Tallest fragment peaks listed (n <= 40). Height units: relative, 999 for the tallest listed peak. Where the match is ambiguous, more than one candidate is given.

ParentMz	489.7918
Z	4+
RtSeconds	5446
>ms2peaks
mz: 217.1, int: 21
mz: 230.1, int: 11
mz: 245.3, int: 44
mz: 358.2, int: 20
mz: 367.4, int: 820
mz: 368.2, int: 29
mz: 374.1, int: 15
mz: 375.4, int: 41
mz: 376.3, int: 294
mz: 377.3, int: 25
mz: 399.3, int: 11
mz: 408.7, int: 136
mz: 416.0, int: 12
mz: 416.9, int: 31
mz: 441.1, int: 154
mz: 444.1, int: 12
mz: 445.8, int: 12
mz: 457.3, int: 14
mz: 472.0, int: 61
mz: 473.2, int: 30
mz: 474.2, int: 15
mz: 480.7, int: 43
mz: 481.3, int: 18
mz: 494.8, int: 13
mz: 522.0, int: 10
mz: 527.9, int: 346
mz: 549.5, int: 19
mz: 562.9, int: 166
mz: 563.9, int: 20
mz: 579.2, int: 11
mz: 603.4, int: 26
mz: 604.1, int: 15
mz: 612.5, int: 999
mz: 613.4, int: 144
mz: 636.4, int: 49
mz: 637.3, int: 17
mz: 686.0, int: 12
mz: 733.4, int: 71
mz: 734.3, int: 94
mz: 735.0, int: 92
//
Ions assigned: y1 (376.3), y2^2 (245.3), y3 (636.4), y4^2 (367.4), y5^2 (416.9), b8^2 (562.9), b9^2 (612.5), b9^3 (408.7), b10^3 (441.1), b12^3 (527.9), y1-H2O (358.2), b11^2 or b5-NH3 (734.3), y1 iso1 (377.3), y3 iso1 (637.3)
Ranked matches:
1. HANAK(tmt)PFEVPFLK(tmt)	confident
Mods: a TMT 6/10/11-plex tag on K5 and a TMT 6/10/11-plex tag on K13
Mass error: -0.9 ppm
Explained intensity: 80%
From protein: ADP-sugar pyrophosphatase (NUDT5, Q9UKK9)
Taxon: Homo sapiens
Measured neutral mass: 1955.138 Da
Stretches of unproven order: H1-E8

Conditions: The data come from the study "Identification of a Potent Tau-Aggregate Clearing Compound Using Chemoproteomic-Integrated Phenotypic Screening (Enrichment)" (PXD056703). Organism(s): Homo sapiens. Sample conditions: strain: SH-SY5Y; material: cell lysate; extract: streptavidin enrichment of probe-labelled proteins. The digestion used trypsin. MS2 spectra: CID, acquired on Orbitrap Fusion Lumos. Fragment masses are of low resolution, good to about 0.5 m/z.